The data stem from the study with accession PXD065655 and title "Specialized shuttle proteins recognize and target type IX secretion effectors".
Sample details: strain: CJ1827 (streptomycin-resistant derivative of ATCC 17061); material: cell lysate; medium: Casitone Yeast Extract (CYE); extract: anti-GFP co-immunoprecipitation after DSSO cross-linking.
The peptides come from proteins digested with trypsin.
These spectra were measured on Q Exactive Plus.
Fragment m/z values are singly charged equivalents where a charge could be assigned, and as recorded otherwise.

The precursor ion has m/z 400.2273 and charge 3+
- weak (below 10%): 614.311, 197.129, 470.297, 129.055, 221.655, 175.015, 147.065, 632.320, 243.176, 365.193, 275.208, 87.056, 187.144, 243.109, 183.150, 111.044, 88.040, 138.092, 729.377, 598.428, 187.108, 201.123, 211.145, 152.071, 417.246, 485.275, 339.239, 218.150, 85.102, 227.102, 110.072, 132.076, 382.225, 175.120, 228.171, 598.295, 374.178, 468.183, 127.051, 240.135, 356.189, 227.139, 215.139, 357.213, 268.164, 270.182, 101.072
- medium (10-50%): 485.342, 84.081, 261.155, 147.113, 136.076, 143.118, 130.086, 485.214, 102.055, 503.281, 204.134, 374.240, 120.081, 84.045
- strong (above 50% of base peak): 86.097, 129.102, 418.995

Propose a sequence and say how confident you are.
VKEIPEELGGK - 99%

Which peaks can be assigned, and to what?
84.045 imm. E-H2O | 84.081 imm. K-NH3 | 86.097 imm. L/I | 102.055 imm. E | 129.102 y1-H2O | 130.086 y1-NH3 | 147.113 y1 | 187.108 y2-NH3 | 204.134 y2 | 211.145 b2-NH3 | 227.139 b4-NH3 2+ | 228.171 b2 | 261.155 y3 | 356.189 y7-H2O 2+ | 357.213 b3 | 365.193 y7 2+ | 374.240 y4 | 470.297 b4 | 485.275 y5-H2O | 503.281 y5 | 614.311 y6-H2O | 632.320 y6 | 729.377 y7

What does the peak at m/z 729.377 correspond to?
The identity of the m/z 729.377 peak is y7: the last 7 residues (PEELGGK), charge 1+.